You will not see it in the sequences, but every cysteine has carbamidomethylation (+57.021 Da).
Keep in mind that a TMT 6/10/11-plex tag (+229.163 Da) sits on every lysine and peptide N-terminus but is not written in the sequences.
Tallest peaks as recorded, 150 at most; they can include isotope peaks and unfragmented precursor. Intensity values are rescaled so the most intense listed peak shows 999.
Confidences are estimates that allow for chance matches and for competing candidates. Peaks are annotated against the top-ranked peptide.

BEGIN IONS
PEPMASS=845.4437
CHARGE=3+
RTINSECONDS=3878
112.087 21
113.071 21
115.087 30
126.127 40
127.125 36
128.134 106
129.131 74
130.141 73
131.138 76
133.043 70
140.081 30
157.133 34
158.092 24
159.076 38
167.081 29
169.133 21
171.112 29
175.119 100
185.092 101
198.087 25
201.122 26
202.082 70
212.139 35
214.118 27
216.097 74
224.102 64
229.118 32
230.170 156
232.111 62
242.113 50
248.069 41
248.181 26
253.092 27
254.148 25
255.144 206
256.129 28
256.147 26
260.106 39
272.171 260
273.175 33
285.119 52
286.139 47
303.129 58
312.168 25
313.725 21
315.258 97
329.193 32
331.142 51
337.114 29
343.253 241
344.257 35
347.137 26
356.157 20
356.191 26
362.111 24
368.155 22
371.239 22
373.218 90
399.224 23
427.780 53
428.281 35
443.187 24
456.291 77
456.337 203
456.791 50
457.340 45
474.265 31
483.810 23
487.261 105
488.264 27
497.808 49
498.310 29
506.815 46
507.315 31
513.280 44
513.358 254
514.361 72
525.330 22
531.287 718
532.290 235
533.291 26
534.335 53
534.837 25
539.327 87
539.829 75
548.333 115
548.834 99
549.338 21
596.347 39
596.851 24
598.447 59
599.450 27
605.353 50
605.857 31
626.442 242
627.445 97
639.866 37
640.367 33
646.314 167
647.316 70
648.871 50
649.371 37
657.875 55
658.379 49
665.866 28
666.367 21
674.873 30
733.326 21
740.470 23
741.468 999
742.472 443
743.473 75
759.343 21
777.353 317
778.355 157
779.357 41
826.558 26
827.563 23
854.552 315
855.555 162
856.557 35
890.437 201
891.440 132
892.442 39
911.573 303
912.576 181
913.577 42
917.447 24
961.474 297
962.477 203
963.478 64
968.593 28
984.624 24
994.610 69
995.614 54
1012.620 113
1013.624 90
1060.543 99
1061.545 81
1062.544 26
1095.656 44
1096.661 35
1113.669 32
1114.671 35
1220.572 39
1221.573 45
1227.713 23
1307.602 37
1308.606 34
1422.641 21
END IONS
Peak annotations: [(175.119, "y1"), (272.171, "y2"), (373.218, "y3"), (474.265, "y4"), (531.287, "y5"), (646.314, "y6"), (777.353, "y7"), (890.437, "y8"), (961.474, "y9"), (1060.543, "y10"), (1220.572, "y11"), (1307.602, "y12"), (343.253, "b1"), (456.337, "b2"), (513.358, "b3"), (626.442, "b4"), (741.468, "b5"), (854.552, "b6"), (911.573, "b7"), (1012.620, "b8"), (1113.669, "b9"), (1227.713, "b10"), (158.092, "y1-NH3"), (255.144, "y2-NH3"), (356.191, "y3-NH3"), (513.280, "y5-H2O"), (759.343, "y7-H2O"), (994.610, "b8-H2O"), (1095.656, "b9-H2O"), (315.258, "a1"), (598.447, "a4"), (826.558, "a6"), (984.624, "a8"), (159.076, "int GT"), (171.112, "int IG"), (198.087, "int TN-H2O"), (201.122, "int ID-CO"), (202.082, "int NS"), (216.097, "int TN"), (229.118, "int ID"), (232.111, "int CV-CO"), (248.069, "int SC"), (260.106, "int CV"), (285.119, "int TNS-H2O"), (286.139, "int GID"), (303.129, "int TNS"), (331.142, "int CVA"), (347.137, "int SCV"), (362.111, "int NSC"), (399.224, "int IGID"), (112.087, "R-NH3 immonium"), (133.043, "C(cam) immonium"), (230.170, "whole tag"), (126.127, "reporter ion"), (127.125, "reporter ion"), (128.134, "reporter ion"), (129.131, "reporter ion"), (130.141, "reporter ion"), (131.138, "reporter ion"), (256.147, "y2-NH3 isotope"), (273.175, "y2 isotope"), (344.257, "b1 isotope"), (457.340, "b2 isotope"), (514.361, "b3 isotope"), (532.290, "y5 isotope"), (533.291, "y5 2nd isotope"), (599.450, "a4 isotope"), (627.445, "b4 isotope"), (647.316, "y6 isotope"), (742.472, "b5 isotope"), (743.473, "b5 2nd isotope"), (778.355, "y7 isotope"), (779.357, "y7 2nd isotope"), (827.563, "a6 isotope"), (855.555, "b6 isotope"), (856.557, "b6 2nd isotope"), (891.440, "y8 isotope"), (892.442, "y8 2nd isotope"), (912.576, "b7 isotope"), (913.577, "b7 2nd isotope"), (962.477, "y9 isotope"), (963.478, "y9 2nd isotope"), (995.614, "b8-H2O isotope"), (1013.624, "b8 isotope"), (1061.545, "y10 isotope"), (1062.544, "y10 2nd isotope"), (1096.661, "b9-H2O isotope"), (1114.671, "b9 isotope"), (1221.573, "y11 isotope"), (1308.606, "y12 isotope")]
Call: IIGIDLGTTNSCVAIMDGTTPR (prob. 0.99)
Formula: C104[13C]4H185N28[15N]O36S2 | Monoisotopic mass: 2533.3083 Da | Precursor error: +0.4 ppm | Share of listed intensity explained: 80% | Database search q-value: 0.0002 | Precursor neutral mass: 2533.309 Da

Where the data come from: The protease used was trypsin.